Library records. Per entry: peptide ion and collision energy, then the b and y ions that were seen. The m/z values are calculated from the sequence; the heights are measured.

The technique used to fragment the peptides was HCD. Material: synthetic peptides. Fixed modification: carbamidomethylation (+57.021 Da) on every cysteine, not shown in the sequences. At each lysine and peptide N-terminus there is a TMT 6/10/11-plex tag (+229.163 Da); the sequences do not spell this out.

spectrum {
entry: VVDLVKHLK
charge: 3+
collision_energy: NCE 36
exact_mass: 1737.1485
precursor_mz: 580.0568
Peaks
1) 313.713 ... 30 y3++
2) 329.239 ... 410 b1+
3) 376.276 ... 580 y1+
4) 428.307 ... 170 b2+
5) 489.360 ... 400 y2+
6) 492.342 ... 260 y4++
7) 541.876 ... 110 y5++
8) 543.334 ... 790 b3+
9) 556.876 ... 440 b6++
10) 598.418 ... 1000 y6++
11) 625.405 ... 390 b7++
12) 626.419 ... 550 y3+
13) 655.932 ... 250 y7++
14) 656.418 ... 330 b4+
15) 681.947 ... 190 b8++
16) 705.466 ... 570 y8++
17) 755.486 ... 500 b5+
18) 1082.745 ... 40 y5+
19) 1112.744 ... 30 b6+
20) 1249.803 ... 20 b7+
21) 1310.856 ... 20 y7+
22) 1409.924 ... 30 y8+
}

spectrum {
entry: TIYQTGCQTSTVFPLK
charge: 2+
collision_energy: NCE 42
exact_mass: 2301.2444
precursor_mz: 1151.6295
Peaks
1) 331.218 ... 950 b1+
2) 376.276 ... 820 y1+
3) 444.302 ... 730 b2+
4) 489.360 ... 140 y2+
5) 586.413 ... 1000 y3+
6) 607.365 ... 470 b3+
7) 733.481 ... 390 y4+
8) 735.424 ... 460 b4+
9) 832.549 ... 40 y5+
10) 836.472 ... 160 b5+
11) 893.493 ... 140 b6+
12) 933.597 ... 30 y6+
13) 1020.629 ... 40 y7+
14) 1053.524 ... 110 b7+
15) 1181.582 ... 70 b8+
16) 1282.630 ... 30 b9+
}

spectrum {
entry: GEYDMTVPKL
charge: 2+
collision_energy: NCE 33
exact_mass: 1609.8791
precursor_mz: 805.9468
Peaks
1) 287.192 ... 50 b1+
2) 416.234 ... 170 b2+
3) 489.360 ... 50 y2+
4) 579.298 ... 60 b3+
5) 586.413 ... 1000 y3+
6) 685.481 ... 110 y4+
7) 694.325 ... 450 b4+
8) 740.400 ... 340 b9++
9) 786.529 ... 90 y5+
10) 825.365 ... 120 b5+
11) 917.569 ... 170 y6+
12) 926.413 ... 240 b6+
13) 1025.481 ... 300 b7+
14) 1032.596 ... 40 y7+
15) 1195.659 ... 40 y8+
16) 1324.702 ... 10 y9+
}

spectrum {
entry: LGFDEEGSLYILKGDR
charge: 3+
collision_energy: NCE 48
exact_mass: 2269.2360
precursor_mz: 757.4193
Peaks
1) 175.119 ... 1000 y1+
2) 290.146 ... 60 y2+
3) 343.254 ... 480 b1+
4) 347.167 ... 180 y3+
5) 352.716 ... 20 y4++
6) 400.276 ... 450 b2+
7) 409.258 ... 30 y5++
8) 465.800 ... 20 y6++
9) 547.344 ... 330 b3+
10) 662.371 ... 870 b4+
11) 675.901 ... 40 y10++
12) 704.425 ... 80 y4+
13) 791.414 ... 360 b5+
14) 817.509 ... 90 y5+
15) 920.456 ... 120 b6+
16) 930.593 ... 80 y6+
17) 977.478 ... 140 b7+
18) 1064.510 ... 170 b8+
19) 1093.657 ... 50 y7+
20) 1177.594 ... 50 b9+
21) 1206.741 ... 20 y8+
22) 1293.773 ... 20 y9+
23) 1340.657 ... 30 b10+
24) 1350.794 ... 40 y10+
25) 1453.741 ... 20 b11+
26) 1479.837 ... 20 y11+
}

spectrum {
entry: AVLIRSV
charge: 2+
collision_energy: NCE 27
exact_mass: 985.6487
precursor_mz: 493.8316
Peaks
1) 118.086 ... 50 y1+
2) 205.118 ... 290 y2+
3) 301.207 ... 220 b1+
4) 361.219 ... 40 y3+
5) 391.776 ... 1000 b5++
6) 400.276 ... 180 b2+
7) 435.292 ... 300 b6++
8) 474.303 ... 40 y4+
9) 513.360 ... 410 b3+
10) 587.388 ... 100 y5+
11) 626.444 ... 210 b4+
12) 686.456 ... 150 y6+
}